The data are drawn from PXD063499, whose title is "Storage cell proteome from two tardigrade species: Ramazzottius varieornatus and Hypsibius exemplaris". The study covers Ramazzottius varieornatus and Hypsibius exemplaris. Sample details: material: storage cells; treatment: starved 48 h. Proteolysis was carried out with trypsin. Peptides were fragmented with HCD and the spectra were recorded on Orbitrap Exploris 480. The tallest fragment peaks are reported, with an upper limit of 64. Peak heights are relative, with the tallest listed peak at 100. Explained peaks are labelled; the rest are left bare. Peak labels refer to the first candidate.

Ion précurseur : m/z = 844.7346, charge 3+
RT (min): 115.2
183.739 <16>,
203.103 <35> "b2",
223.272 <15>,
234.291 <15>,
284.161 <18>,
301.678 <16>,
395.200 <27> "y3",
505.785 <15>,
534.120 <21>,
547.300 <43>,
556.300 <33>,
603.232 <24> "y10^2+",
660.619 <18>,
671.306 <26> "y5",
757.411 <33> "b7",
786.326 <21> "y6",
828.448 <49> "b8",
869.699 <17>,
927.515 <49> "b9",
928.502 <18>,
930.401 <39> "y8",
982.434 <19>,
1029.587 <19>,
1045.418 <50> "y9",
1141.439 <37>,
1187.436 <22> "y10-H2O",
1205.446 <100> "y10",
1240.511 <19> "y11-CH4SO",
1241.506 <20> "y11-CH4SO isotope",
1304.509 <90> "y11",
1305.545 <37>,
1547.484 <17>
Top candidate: TTLEQLAAVTTVVC[Carbamidomethyl]DSGDFETM[Oxidation]K, high, 99%
Monoisotopic mass: 2531.1771 Da
Cleavages seen: 11 of 22
Species: Ramazzottius varieornatus
Observed mass: 2531.182 Da